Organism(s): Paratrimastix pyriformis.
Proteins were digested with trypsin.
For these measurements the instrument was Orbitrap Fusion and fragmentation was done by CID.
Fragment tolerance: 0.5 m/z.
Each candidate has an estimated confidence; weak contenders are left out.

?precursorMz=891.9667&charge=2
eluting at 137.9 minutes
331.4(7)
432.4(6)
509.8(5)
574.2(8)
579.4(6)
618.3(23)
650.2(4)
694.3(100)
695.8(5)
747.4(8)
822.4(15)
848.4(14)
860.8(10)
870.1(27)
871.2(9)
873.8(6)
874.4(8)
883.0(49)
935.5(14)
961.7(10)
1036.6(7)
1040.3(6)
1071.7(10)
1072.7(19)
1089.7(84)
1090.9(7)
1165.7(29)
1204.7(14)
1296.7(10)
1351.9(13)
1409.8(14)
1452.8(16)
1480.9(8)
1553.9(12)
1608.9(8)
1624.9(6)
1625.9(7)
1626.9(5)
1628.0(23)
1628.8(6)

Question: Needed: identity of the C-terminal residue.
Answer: R, that is, arginine.

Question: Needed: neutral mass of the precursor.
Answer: 1781.919 Da, where the mass equals 2 times (m/z − 1.00728).

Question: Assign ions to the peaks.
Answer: y5+ at 618.3, y6+ at 747.4, y7+ at 848.4, y8+ at 961.7, y9+ at 1089.7, y10+ at 1204.7, y11+ at 1351.9, y12+ at 1452.8, b1+ at 331.4, b2+ at 432.4, b3+ at 579.4, b4+ at 694.3, b5+ at 822.4, b6+ at 935.5, b7+ at 1036.6, b8+ at 1165.7, b9+ at 1296.7, b10+ at 1409.8, b11+ at 1480.9, b12+ at 1608.9, y9-H2O+ at 1071.7, y9-NH3+ at 1072.7, precursor-H2O++ at 883.0, y9+ M+1 at 1090.9

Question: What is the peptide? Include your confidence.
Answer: (+229.16)-TTFDQLTEMLAQR
Probability: 99%

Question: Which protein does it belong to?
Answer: Dynein heavy chain 8 (PAPYR_5947, A0ABQ8ULL9), residues 248 to 260.

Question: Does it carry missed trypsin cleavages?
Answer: No, none.